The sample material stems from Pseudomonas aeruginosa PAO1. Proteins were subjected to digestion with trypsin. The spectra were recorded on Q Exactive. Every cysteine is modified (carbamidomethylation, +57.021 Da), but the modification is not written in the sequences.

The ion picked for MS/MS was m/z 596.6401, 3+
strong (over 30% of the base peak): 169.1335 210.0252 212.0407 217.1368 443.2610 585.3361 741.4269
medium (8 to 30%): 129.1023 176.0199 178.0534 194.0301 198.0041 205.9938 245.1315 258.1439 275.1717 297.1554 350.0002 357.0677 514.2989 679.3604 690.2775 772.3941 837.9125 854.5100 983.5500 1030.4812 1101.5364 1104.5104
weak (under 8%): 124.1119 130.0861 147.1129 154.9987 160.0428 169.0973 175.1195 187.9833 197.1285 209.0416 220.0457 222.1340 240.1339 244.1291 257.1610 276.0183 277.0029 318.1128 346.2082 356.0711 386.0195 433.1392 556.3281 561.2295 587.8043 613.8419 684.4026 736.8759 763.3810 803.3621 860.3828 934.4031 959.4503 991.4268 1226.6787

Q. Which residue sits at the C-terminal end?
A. K, lysine.

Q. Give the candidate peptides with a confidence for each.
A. LMADMDKELGVAAPAQK
Probability correct: 99%

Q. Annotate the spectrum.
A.
y1-H2O 129.1023
y1-NH3 130.0861
y1 147.1129
internal AP 169.0973
a2 217.1368
y4(2+) 222.1340
internal AAP 240.1339
internal DK 244.1291
b2 245.1315
y2-H2O 257.1610
y2-NH3 258.1439
y2 275.1717
internal PAQ 297.1554
internal MAD 318.1128
y3 346.2082
internal ADMD 433.1392
y4 443.2610
y5 514.2989
y11(2+) 556.3281
y6 585.3361
y12(2+) 613.8419
y13(2+) 679.3604
y7 684.4026
y14(2+) 736.8759
y8 741.4269
y15-H2O(2+) 763.3810
y15(2+) 772.3941
y16(2+) 837.9125
y9 854.5100
b8 934.4031
y10 983.5500
b10 1104.5104
y12 1226.6787

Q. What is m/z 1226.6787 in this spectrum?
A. m/z 1226.6787: y12, the last 12 residues (DKELGVAAPAQK), charge 1+.

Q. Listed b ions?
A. b2, b8 and b10.

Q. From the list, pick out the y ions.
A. y1, y2, y3, y4, y5, y6, y7, y8, y9, y10, y11, y12, y13, y14, y15 and y16.